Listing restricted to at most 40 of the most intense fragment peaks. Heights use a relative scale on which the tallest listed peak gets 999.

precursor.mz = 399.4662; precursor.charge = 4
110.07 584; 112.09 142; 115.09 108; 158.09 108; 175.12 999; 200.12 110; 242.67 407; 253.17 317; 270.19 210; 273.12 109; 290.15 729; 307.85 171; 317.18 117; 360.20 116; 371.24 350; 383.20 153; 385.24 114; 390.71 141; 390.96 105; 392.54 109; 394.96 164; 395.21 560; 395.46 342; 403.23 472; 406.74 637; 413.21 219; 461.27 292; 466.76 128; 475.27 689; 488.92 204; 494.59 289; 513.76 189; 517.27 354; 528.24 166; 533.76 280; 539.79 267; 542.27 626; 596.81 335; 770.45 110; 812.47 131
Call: IRELGSRHENLDR
Conf.: 99%
Mods: none
Intensity explained: 80%
Cleavages seen: 11 of 12
Protein: DUF465 domain-containing protein (CCNA_03400, A0A0H3CD62)
Precursor neutral mass: 1593.836 Da
Fragment matches: 175.12 y1; 290.15 y2; 475.27 b8 2+; 406.74 b7 2+; 542.27 y9 2+; 110.07 immonium H; 395.21 p-NH3 4+; 403.23 y3; 517.27 y4; 371.24 a3; 395.46 p-NH3 4+ M+1; 596.81 b10 2+; 253.17 b2-NH3; 494.59 y12 3+; 533.76 y9-NH3 2+; 539.79 b9 2+; 270.19 b2; 513.76 y8 2+; 394.96 p-H2O 4+; 112.09 immonium R-NH3; 812.47 b7; 466.76 b8-NH3 2+; 317.18 b8 3+; 360.20 b9 3+; 200.12 b3 2+; 273.12 y2-NH3; 158.09 y1-NH3

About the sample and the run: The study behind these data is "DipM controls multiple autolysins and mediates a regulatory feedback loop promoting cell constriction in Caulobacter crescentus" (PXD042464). Sample organism: Caulobacter vibrioides. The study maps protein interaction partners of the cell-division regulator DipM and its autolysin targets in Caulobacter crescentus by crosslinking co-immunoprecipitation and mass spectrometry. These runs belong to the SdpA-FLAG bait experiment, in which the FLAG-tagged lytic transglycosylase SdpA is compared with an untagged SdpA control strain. Formaldehyde-crosslinked cells grown in M2G with xylose were lysed (French press, Triton X-100), anti-FLAG magnetic bead pull-down, on-bead trypsin digestion, C18 cleanup, LC-MS/MS on Q Exactive Plus. Digestion: trypsin. The fragmentation method was HCD, and the measurements were made on Q Exactive Plus.